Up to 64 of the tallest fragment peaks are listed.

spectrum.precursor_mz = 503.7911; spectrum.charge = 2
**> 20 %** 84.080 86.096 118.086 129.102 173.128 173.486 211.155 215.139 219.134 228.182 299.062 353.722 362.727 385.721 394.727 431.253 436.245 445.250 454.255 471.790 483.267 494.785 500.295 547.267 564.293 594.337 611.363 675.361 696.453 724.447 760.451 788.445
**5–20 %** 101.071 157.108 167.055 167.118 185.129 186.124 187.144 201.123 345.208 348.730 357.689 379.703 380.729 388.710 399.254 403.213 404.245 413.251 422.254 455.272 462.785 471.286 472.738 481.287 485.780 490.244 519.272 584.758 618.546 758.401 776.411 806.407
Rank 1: RVM[Oxidation]SGKLTV (confidence 99%)
Calculated mass: 1005.5641 Da
Precursor error: +3.5 ppm
Share of listed intensity explained: 53%
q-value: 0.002
Taxon: Homo sapiens
Observed mass: 1005.568 Da
Order not shown by the fragments: R1-M3
Peak identities: 84.08 -> immonium K-NH3, 86.10 -> immonium L/I, 118.09 -> y1, 201.12 -> y2-H2O, 219.13 -> y2, 228.18 -> a2, 385.72 -> b7-H2O(2+), 394.73 -> b7(2+), 403.21 -> b3, 436.25 -> b8-H2O(2+), 445.25 -> b8(2+), 471.79 -> prec-CH4SO(2+), 483.27 -> b5-CH4SO, 490.24 -> b4, 494.79 -> prec-H2O(2+), 519.27 -> a5, 547.27 -> b5, 611.36 -> b6-CH4SO, 675.36 -> b6, 724.45 -> b7-CH4SO, 760.45 -> a7, 788.45 -> b7

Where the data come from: The sample originates from Homo sapiens. No protease step here; the peptides were measured undigested. Spectra were acquired by HCD fragmentation; the instrument was Orbitrap Fusion.